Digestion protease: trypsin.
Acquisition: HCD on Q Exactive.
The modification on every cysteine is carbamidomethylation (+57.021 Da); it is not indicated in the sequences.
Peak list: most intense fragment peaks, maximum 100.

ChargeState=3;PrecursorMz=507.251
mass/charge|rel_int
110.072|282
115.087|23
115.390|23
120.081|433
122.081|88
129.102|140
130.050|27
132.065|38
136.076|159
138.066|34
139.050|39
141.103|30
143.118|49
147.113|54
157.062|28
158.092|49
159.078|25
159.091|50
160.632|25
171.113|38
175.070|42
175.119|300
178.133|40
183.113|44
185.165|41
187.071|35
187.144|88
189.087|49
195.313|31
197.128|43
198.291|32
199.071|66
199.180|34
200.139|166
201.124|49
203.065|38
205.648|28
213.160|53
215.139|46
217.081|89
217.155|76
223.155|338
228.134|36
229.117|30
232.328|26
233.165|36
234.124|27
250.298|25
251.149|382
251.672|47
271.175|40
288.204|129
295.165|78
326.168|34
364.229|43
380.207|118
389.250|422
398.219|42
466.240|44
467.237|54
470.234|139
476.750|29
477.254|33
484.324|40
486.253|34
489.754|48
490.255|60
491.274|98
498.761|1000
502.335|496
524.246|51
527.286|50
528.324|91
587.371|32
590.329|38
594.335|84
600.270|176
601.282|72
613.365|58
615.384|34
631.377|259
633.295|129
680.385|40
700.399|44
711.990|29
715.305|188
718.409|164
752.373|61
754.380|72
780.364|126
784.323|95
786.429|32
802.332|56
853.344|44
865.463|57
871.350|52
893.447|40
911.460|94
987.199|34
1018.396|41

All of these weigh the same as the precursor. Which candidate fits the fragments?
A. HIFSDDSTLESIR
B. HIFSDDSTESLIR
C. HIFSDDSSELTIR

Answer: C (HIFSDDSSELTIR). Matched b and y ions stand at 8 for A, 8 for B and 13 for C.

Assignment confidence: confident
Annotation: 110.072 [imm(H)]; 120.081 [imm(F)]; 157.062 [SS-H2O internal]; 158.092 [y1-NH3]; 175.070 [SS internal]; 175.119 [y1]; 187.144 [LT-CO internal]; 189.087 [SE-CO internal]; 197.128 [LT-H2O internal]; 199.071 [SE-H2O internal]; 203.065 [SD internal]; 215.139 [LT internal]; 217.081 [SE internal]; 223.155 [a2]; 234.124 [b4-H2O++]; 251.149 [b2]; 251.672 [y4++]; 271.175 [y2-NH3]; 288.204 [y2]; 380.207 [b3-H2O]; 389.250 [y3]; 398.219 [b3]; 467.237 [b4-H2O]; 484.324 [y4-H2O]; 502.335 [y4]; 600.270 [b5]; 613.365 [y5-H2O]; 631.377 [y5]; 700.399 [y6-H2O]; 715.305 [b6]; 718.409 [y6]; 784.323 [b7-H2O]; 802.332 [b7]; 871.350 [b8-H2O]; 1018.396 [b9]